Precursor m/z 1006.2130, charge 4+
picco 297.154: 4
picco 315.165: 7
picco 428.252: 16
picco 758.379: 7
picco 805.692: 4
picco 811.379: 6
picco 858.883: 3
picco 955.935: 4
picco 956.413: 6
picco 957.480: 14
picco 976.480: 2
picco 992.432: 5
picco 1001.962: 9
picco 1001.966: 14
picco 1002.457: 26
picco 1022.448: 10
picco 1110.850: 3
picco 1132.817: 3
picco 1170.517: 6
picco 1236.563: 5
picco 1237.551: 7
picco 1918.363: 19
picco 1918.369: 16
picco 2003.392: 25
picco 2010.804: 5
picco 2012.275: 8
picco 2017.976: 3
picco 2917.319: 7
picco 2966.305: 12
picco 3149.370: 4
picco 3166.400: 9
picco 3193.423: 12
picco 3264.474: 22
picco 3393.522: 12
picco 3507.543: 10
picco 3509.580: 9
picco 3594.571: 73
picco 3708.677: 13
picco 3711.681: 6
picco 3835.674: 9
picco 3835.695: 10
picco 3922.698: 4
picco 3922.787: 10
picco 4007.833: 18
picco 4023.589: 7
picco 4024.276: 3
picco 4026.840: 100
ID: VSQISNEAFENDNHQFEFHPSFDM(ox)VVTYNQYIR
Confidence: fairly confident
Modifications: oxidation on M24; Formula: C179H253N47O58S; Monoisotopic mass: 4020.8013 Da; Precursor error: +5.4 ppm; Backbone bonds with an ion: 14 of 32; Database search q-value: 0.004; Protein: Phage protein (A0A6M4B7G0); Location: 135-167; Observed mass: 4020.823 Da; Order taken from the database: N11-M24, Y28-R33
Fragment assignments:
m/z 957.48: y7
m/z 2917.32: y23
m/z 3193.42: y25
m/z 3264.47: y26
m/z 3393.52: y27
m/z 3507.54: y28
m/z 3594.57: y29
m/z 1236.56: y30^3+
m/z 3835.70: y31
m/z 1918.36: y31^2+
m/z 3922.70: y32
m/z 315.17: b3
m/z 428.25: b4
m/z 758.38: b7
m/z 976.48: b9
m/z 956.41: b24^3+
m/z 2966.31: b25
m/z 1022.45: b26^3+
m/z 3166.40: b27
m/z 297.15: b3-H2O
m/z 3149.37: b27-NH3
m/z 1001.96: precursor-NH3^4+

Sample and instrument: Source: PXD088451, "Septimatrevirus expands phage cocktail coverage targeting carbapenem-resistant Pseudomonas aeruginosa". enzyme=trypsin. The mass spectrometer used for acquisition was timsTOF HT.